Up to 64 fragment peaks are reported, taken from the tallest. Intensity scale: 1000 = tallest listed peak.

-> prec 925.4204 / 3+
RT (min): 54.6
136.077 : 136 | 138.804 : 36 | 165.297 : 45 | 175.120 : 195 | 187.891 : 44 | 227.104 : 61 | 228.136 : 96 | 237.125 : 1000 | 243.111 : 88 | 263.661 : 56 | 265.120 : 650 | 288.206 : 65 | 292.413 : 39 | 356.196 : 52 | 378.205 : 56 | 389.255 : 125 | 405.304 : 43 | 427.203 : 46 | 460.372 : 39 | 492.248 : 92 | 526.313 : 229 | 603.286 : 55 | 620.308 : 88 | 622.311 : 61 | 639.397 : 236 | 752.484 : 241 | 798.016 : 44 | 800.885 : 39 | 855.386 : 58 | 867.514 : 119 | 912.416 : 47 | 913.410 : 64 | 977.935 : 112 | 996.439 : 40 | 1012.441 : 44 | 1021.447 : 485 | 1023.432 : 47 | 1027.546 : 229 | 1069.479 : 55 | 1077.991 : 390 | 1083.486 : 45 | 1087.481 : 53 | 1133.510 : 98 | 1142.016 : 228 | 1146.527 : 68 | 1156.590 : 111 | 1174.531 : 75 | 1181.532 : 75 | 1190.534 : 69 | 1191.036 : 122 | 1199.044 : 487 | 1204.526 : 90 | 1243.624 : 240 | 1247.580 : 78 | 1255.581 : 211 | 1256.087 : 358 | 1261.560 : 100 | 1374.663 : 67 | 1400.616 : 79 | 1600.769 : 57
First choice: no reliable match
Observed mass: 2773.239 Da

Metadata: Protease: trypsin. Fragment spectra were generated by HCD and measured on Orbitrap Exploris 480.